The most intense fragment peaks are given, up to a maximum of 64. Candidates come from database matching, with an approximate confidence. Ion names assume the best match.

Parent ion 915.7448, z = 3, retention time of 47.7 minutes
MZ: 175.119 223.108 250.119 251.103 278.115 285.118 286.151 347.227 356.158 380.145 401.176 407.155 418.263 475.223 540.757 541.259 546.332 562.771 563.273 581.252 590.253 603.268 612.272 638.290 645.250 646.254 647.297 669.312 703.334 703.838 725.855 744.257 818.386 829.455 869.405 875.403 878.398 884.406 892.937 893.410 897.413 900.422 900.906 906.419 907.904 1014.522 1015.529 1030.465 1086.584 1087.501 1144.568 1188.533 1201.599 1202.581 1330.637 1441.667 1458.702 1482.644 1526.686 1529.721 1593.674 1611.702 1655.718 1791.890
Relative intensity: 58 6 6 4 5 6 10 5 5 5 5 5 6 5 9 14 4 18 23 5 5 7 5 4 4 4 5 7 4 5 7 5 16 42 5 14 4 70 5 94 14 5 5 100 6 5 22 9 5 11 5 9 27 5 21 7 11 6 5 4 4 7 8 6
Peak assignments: 250.12 a2+; 278.12 b2+; 407.16 b3+; 818.39 y8+; 1030.47 y10+; 1188.53 y12+
Proposed peptide: NYEASVDSLTFC[+57.0215]AVTGPDPSEEAGTK
Probability correct: 0.60
Precursor neutral mass: 2744.213 Da
Another precursor seems to contribute: GGSTAQEGEWPWQASLK (2+), giving 347.23 y3+; 418.26 y4+; 829.46 y7+; 1015.53 y8+; 1144.57 y9+; 1201.60 y10+; 1330.64 y11+; 1458.70 y12+

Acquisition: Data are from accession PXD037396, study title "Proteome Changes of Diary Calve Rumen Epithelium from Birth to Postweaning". The sample is from Bos taurus. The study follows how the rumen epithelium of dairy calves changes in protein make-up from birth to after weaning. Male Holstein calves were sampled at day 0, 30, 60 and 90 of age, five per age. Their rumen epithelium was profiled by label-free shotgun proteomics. Recorded for this sample: strain: Holstein; material: rumen epithelium. The protease here was trypsin. The spectra come from Q Exactive HF, and fragmentation was by HCD.